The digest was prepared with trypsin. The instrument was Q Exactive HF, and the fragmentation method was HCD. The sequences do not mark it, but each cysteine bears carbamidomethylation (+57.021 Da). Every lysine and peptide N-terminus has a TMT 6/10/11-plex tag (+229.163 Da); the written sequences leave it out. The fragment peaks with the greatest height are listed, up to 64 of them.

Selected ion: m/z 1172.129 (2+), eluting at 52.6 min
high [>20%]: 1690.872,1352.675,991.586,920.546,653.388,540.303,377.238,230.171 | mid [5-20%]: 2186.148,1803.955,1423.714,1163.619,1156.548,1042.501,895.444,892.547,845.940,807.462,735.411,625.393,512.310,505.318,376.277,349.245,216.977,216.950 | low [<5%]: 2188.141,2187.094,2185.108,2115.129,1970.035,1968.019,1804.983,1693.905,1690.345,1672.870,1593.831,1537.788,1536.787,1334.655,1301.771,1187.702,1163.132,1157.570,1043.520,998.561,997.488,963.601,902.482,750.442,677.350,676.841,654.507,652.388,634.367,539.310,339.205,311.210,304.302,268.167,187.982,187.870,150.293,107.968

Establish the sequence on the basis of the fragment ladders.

The 2+ precursor ion, m/z 1172.129, has neutral mass 2342.243 Da.

For the y series, read from the C-terminus and start from water plus a proton (19.018):
y1 376.277: +357.259 = K(+229.16)
y2 505.318: +129.041 = E
y3 634.367: +129.049 = E
y4 735.411: +101.044 = T
y5 895.444: +160.033 = C(+57.02)
y6 1042.501: +147.057 = F
y7 1156.548: +114.047 = N
y9 1352.675: +196.127 = a gap that could be P + V
y10 1423.714: +71.039 = A
y11 1536.787: +113.073 = L/I
y13 1690.872: +154.085 = a gap that could be G + P
y14 1803.955: +113.083 = L/I
What remains between the final y ion and the whole peptide (MH+)? 539.30 = a gap that could be F + Y, after taking off the terminal +229.16

b series (read from the N-terminus; start 1.007, a proton):
b1 377.238: +376.231 = F with the terminal +229.16
b2 540.303: +163.065 = Y
b3 653.388: +113.085 = L/I
b4 750.442: +97.054 = P
b5 807.462: +57.020 = G
b6 920.546: +113.084 = L/I
b7 991.586: +71.040 = A
b9 1187.702: +196.116 = a gap that could be P + V

That gives FYLPGLA<gap 196.116>NFCTEEK; these steps do not settle the rest. Mass does not tell L from I, so L stands for either.

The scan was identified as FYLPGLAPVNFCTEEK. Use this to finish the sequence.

PV accounts for the 196.116 gap (calc. 196.121).
Its calculated mass is 2342.239 Da, and the precursor gives 2342.243.

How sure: confident, 99%
Annotation: 653.388: b3 | 540.303: b2 | 1690.872: y13 | 1352.675: y9 | 991.586: b7 | 377.238: b1 | 230.171: tag ion | 920.546: b6 | 376.277: y1 | 1423.714: y10 | 625.393: a3 | 505.318: y2 | 1156.548: y7 | 845.940: y13++ | 807.462: b5 | 512.310: a2 | 895.444: y5 | 349.245: a1 | 1163.619: prec-NH3++ | 892.547: a6 | 735.411: y4 | 1042.501: y6 | 1803.955: y14 | 1593.831: y12 | 634.367: y3 | 268.167: internal LPG | 339.205: internal PGLA | 1187.702: b9 | 1672.870: y13-H2O | 1537.788: y11 isotope | 1334.655: y9-H2O | 1163.132: prec-H2O++ | 1536.787: y11 | 676.841: y9++ | 902.482: y14++ | 750.442: b4